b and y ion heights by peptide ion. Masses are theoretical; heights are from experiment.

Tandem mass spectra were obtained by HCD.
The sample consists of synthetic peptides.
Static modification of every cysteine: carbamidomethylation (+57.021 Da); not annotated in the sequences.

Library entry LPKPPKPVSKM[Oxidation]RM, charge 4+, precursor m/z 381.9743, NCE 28
150.058 1 y1
211.144 1 b2
227.101 1 y3++
288.819 3 y7+++
291.149 1 y4++
306.159 1 y2
331.223 1 b6++
334.665 1 y5++
339.239 1 b3
363.868 1 y9+++
384.199 1 y6++
396.219 16 y10+++
432.725 14 y7++
436.292 1 b4
438.918 4 y11+++
453.195 2 y3
471.269 17 y12+++
496.773 2 y8++
545.299 8 y9++
581.290 1 y4
593.825 100 y10++
657.873 3 y11++
668.322 4 y5
767.390 1 y6
864.443 4 y7
992.538 1 y8
1089.591 1 y9

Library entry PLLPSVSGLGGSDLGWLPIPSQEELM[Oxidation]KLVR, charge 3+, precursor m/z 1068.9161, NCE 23
175.119 11 y1
211.144 71 b2
324.228 81 b3
508.313 8 b5
607.381 18 b6
673.361 67 y11++
694.413 7 b7
778.429 70 y13++
834.971 18 y14++
864.519 11 b9
956.522 8 y16++
1013.064 10 y17++
1070.577 7 y18++
1161.630 9 y9
1171.115 36 y21++
1180.621 10 b13
1227.657 9 y22++
1256.167 11 y23++
1293.705 34 b14
1299.683 35 y24++
1345.714 36 y11
1350.726 17 b15
1441.260 100 y27++
1497.802 9 y28++
1536.806 12 b16
1555.851 26 y13
1649.890 10 b17

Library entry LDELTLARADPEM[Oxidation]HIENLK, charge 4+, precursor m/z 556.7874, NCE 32
147.113 27 y1
229.118 49 b2
260.197 5 y2
358.161 21 b3
374.240 7 y3
377.216 11 y6++
450.734 17 y7++
503.282 18 y4
513.924 4 y13+++
551.619 5 y14+++
563.782 100 y9++
585.302 26 y15+++
616.366 19 y5
622.996 19 y16+++
666.010 19 y17+++
704.353 33 y18+++
734.864 4 y12++
753.425 14 y6
770.383 15 y13++
804.888 8 b14++
826.925 16 y14++
877.449 40 y15++
900.461 7 y7
933.991 10 y16++
1126.556 7 y9

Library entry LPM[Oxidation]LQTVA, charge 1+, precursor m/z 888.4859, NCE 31
189.123 2 y2
211.144 15 b2
358.180 100 b3
418.230 7 y4
471.264 51 b4
531.314 3 y5
599.322 40 b5
700.370 23 b6
775.402 13 y7
799.438 10 b7

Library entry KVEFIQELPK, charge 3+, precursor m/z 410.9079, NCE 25
147.113 8 y1
228.171 2 b2
244.166 67 y2
307.679 5 y5++
309.186 1 b5++
357.213 11 b3
357.250 16 y3
364.221 1 y6++
373.216 2 b6++
437.737 1 b7++
486.292 37 y4
504.282 100 b4
614.351 54 y5
617.366 34 b5
727.435 2 y6
745.424 3 b6
874.467 4 b7
987.551 1 b8

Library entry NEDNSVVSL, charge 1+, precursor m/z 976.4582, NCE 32
219.134 12 y2
244.093 81 b2
318.202 6 y3
359.120 62 b3
473.163 47 b4
560.195 100 b5
659.263 38 b6
758.332 14 b7
845.364 5 b8

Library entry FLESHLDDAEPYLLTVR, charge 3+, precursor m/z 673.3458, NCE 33
175.119 17 y1
261.160 7 b2
274.187 5 y2
375.235 21 y3
431.263 31 y7++
479.219 4 b8++
488.319 50 y4
579.259 1 b10++
601.403 74 y5
614.293 8 b5
627.786 2 b11++
727.377 12 b6
764.466 51 y6
861.519 100 y7
957.431 21 b8
990.562 3 y8
1028.468 25 b9
1157.511 30 b10
1176.626 2 y10

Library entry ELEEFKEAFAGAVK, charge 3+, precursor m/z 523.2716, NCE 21
147.113 10 y1
223.142 15 y5++
243.134 13 b2
246.181 4 y2
296.676 31 y6++
332.195 9 y7++
374.240 54 y4
445.277 79 y5
460.764 32 y9++
534.298 70 y10++
592.345 69 y6
598.819 65 y11++
663.340 100 y12++
719.882 7 y13++
792.425 11 y8

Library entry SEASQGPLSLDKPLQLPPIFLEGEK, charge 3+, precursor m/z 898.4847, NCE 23
147.113 8 y1
217.082 23 b2
288.119 24 b3
333.177 6 y3
375.151 19 b4
503.210 16 b5
515.284 90 y9++
560.231 16 b6
571.826 5 y10++
722.372 5 y6
740.924 10 y13++
770.368 10 b8
776.404 21 b15++
804.972 9 y14++
832.946 62 b16++
857.400 7 b9
862.485 11 y15++
919.027 15 y16++
932.509 19 y8
962.543 16 y17++
970.484 7 b10
1029.562 100 y9
1067.612 36 y19++
1085.511 7 b11
1096.122 61 y20++
1142.646 12 y10
1203.668 14 y22++
1239.186 9 y23++
1480.841 6 y13
1664.885 8 b16

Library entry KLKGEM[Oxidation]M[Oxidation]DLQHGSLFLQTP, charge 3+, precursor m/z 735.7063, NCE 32
116.071 100 y1
217.118 46 y2
242.186 6 b2
345.177 1 y3
370.281 5 b3
483.225 1 b8++
556.345 1 b5
603.797 1 b10++
672.326 5 b11++
700.837 4 b12++
744.353 13 b13++
800.895 24 b14++
874.429 40 b15++
930.971 21 b16++
965.443 3 b8
995.000 8 b17++
1045.524 2 b18++
1206.586 3 b10

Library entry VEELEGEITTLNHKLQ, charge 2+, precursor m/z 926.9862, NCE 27
147.076 12 y1
229.118 60 b2
260.160 17 y2
358.161 100 b3
388.255 30 y3
471.245 39 b4
525.314 30 y4
534.314 2 y9++
598.835 1 y10++
600.288 23 b5
627.346 15 y11++
639.357 35 y5
657.309 13 b6
691.867 17 y12++
748.409 35 y13++
752.441 21 y6
786.352 36 b7
797.410 14 b14++
812.931 48 y14++
853.489 37 y7
853.952 68 b15++
877.452 20 y15++
899.436 22 b8
954.537 86 y8
1000.483 7 b9
1067.621 48 y9
1101.531 2 b10
1196.663 20 y10
1214.615 3 b11
1253.685 94 y11
1328.658 1 b12
1382.727 52 y12
1465.717 9 b13
1495.812 16 y13
1593.812 10 b14
1624.854 7 y14
1706.896 2 b15

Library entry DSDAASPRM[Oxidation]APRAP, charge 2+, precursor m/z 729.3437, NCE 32
116.071 9 y1
187.108 6 y2
203.066 3 b2
318.093 19 b3
343.209 2 y3
389.130 17 b4
440.262 10 y4
456.248 3 y8++
460.167 11 b5
511.299 9 y5
535.282 3 y10++
547.199 5 b6
570.801 100 y11++
628.314 5 y12++
636.294 25 b12++
658.334 12 y6
671.830 92 y13++
800.353 4 b8
1018.426 4 b10

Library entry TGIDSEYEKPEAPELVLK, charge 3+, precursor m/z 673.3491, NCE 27
147.113 7 y1
159.076 16 b2
260.197 7 y2
272.160 12 b3
349.726 2 y6++
359.265 1 y3
387.187 11 b4
472.349 2 y4
498.292 11 y9++
562.340 6 y10++
626.861 3 y11++
698.445 6 y6
708.393 14 y12++
769.482 3 y7
772.914 12 y13++
816.430 41 y14++
873.943 100 y15++
879.925 2 b16++
930.485 26 y16++
958.996 20 y17++
995.577 23 y9
1123.672 3 y10